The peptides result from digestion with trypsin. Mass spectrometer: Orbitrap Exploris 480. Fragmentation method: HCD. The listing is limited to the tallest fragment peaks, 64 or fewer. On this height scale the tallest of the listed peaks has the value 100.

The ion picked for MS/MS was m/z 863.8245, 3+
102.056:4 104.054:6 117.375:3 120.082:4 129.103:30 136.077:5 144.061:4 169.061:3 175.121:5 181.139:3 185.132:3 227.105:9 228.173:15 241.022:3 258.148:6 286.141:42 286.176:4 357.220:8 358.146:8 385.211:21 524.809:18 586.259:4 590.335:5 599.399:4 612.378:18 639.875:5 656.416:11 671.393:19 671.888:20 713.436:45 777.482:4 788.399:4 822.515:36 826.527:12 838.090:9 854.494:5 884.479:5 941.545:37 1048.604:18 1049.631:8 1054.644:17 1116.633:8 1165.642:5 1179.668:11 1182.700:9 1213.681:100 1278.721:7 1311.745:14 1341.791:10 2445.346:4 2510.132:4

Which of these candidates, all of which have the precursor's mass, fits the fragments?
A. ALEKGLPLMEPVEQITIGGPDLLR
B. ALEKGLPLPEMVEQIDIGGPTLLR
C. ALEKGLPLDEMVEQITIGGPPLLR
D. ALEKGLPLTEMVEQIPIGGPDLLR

Choose B, ALEKGLPLPEMVEQIDIGGPTLLR.

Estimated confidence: 99%
Labelled peaks: imm(E) (102.056), imm(M) (104.054), y1+ (175.121), b2+ (185.132), internal PE (227.105), internal EK (258.148), internal DIG (286.141), a3+ (286.176), y7++ (357.220), internal PEM (358.146), b10++ (524.809), internal PEMVE (586.259), b11++ (590.335), y5+ (599.399), b6+ (612.378), b12++ (639.875), y6+ (656.416), y7+ (713.436), b8+ (822.515), y8+ (826.527), y16++ (884.479), y9+ (941.545), b10+ (1048.604), y10+ (1054.644), y11-NH3+ (1165.642), b11+ (1179.668), y11+ (1182.700), b12+ (1278.721), y12+ (1311.745)